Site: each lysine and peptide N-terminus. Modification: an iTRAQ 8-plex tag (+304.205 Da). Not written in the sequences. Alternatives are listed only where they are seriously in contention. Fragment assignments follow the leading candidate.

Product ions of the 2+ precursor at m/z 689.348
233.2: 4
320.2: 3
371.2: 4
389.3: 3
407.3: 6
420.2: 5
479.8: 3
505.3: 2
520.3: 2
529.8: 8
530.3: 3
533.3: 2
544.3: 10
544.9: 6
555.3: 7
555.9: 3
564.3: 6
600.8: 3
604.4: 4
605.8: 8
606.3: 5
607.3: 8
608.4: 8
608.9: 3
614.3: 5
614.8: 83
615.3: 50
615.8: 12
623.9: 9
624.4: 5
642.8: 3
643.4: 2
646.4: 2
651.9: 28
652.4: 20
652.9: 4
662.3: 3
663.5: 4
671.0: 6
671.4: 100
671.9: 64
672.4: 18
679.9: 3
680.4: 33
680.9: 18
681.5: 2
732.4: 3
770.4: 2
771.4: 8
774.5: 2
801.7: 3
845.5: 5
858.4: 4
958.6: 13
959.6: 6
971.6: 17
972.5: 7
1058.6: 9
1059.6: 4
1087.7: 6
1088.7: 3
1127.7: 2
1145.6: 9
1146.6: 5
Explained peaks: 233.2 y2 | 320.2 y3 | 389.3 y4-H2O | 407.3 y4 | 420.2 b1 | 520.3 y5 | 607.3 y6 | 608.4 b3 | 680.4 parent-H2O^2 | 770.4 y7 | 771.4 b4 | 858.4 b5 | 958.6 y9 | 959.6 y9 13C | 971.6 b6 | 972.5 b6 13C | 1058.6 b7 | 1059.6 b7 13C | 1145.6 b8 | 1146.6 b8 13C
Matches: {"DSTYSLSSTL": "very high"}
Modifications: only the fixed ones
Molecular formula: C52[13C]7H96N13[15N]O23
Bonds covered: 7 of 9
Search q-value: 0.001
Observed mass: 1376.681 Da
Specificity: one end was not made by the enzyme

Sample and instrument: Sample source (organism): Mus musculus. Conditions of this sample: material: brain; treatment: in vivo formaldehyde crosslinking (transcardiac perfusion); extract: anti-PrP immunoprecipitation eluate (HuM-D18 Fab), tryptic peptides. The digesting enzyme was trypsin. Measured on Orbitrap Fusion (CID). Fragment m/z values are accurate only to about 0.5.